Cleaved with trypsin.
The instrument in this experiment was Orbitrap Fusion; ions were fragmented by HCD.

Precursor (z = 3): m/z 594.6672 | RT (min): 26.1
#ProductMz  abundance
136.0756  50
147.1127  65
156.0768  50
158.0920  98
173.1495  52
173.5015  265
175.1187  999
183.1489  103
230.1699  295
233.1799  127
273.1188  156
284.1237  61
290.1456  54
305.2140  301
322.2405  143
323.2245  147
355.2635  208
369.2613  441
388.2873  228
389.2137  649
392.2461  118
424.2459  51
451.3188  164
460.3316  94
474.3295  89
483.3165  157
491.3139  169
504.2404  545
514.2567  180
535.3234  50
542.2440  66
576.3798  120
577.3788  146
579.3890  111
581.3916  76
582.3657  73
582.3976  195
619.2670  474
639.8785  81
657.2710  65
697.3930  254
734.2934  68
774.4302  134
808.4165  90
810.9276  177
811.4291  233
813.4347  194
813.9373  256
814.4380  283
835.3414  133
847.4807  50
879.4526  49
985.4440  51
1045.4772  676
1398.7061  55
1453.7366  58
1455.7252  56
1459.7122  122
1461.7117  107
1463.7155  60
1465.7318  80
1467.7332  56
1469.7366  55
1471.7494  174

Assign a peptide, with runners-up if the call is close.
(tmtpro)-K(tmtpro)PITDDDVDR
Probability correct: 99%

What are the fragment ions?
{"158.0920": "y1-NH3", "175.1187": "y1", "273.1188": "y2-NH3", "290.1456": "y2", "305.2140": "intact tag", "369.2613": "b1 2+", "389.2137": "y3", "474.3295": "b3 2+", "504.2404": "y4", "542.2440": "int. PITDD", "582.3657": "b5 2+", "619.2670": "y5", "639.8785": "b6 2+", "657.2710": "int. PITDDD", "697.3930": "b7 2+", "734.2934": "y6", "835.3414": "y7", "1045.4772": "y9"}

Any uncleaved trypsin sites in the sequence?
Missed sites: 0.